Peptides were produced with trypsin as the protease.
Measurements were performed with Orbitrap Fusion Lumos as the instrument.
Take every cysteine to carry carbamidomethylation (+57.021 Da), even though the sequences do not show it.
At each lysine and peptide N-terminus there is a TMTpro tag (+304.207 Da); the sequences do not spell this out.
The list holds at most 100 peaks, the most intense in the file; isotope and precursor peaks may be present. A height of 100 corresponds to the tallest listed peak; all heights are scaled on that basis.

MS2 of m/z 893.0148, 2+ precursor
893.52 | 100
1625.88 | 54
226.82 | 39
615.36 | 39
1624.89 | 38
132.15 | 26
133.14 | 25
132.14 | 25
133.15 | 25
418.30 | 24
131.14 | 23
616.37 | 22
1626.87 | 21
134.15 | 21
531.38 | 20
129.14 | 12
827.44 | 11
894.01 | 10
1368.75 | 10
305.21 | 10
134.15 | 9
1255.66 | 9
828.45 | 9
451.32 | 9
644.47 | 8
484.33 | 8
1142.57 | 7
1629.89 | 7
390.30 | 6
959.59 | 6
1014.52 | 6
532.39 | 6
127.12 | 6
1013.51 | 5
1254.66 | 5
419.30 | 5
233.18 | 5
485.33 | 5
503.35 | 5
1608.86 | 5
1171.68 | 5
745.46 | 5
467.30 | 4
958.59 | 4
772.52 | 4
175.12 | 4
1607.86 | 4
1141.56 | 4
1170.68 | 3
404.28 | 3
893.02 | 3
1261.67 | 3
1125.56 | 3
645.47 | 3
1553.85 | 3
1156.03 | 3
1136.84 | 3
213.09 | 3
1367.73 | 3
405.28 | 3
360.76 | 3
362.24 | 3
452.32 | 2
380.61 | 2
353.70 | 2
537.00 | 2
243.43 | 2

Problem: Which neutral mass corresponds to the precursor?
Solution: It comes to 1784.015 Da, via (m/z − 1.00728) × 2.

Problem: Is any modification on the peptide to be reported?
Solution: No modification to report.

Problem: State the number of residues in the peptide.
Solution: It has 13 residues.

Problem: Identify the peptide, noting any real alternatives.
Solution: LIIQGEPDMPIVR, firm

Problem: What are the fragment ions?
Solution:
- 127.12: tag reporter
- 129.14: tag reporter
- 131.14: tag reporter
- 132.14: tag reporter
- 132.15: tag reporter
- 133.14: tag reporter
- 133.15: tag reporter
- 134.15: tag reporter
- 134.15: tag reporter
- 175.12: y1
- 305.21: intact tag
- 390.30: a1
- 418.30: b1
- 419.30: b1 isotope
- 467.30: y4-NH3
- 484.33: y4
- 485.33: y4 isotope
- 531.38: b2
- 532.39: b2 isotope
- 615.36: y5
- 616.37: y5 isotope
- 644.47: b3
- 645.47: b3 isotope
- 772.52: b4
- 827.44: y7
- 828.45: y7 isotope
- 893.02: prec^2
- 958.59: b6
- 1013.51: y9
- 1014.52: y9 isotope
- 1141.56: y10
- 1170.68: b8
- 1171.68: b8 isotope
- 1254.66: y11
- 1367.73: y12

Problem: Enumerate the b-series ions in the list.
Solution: b1, b2, b3, b4, b6 and b8.

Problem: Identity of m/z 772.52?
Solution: m/z 772.52 is assigned as b4, that is, the first 4 residues (LIIQ), charge 1+.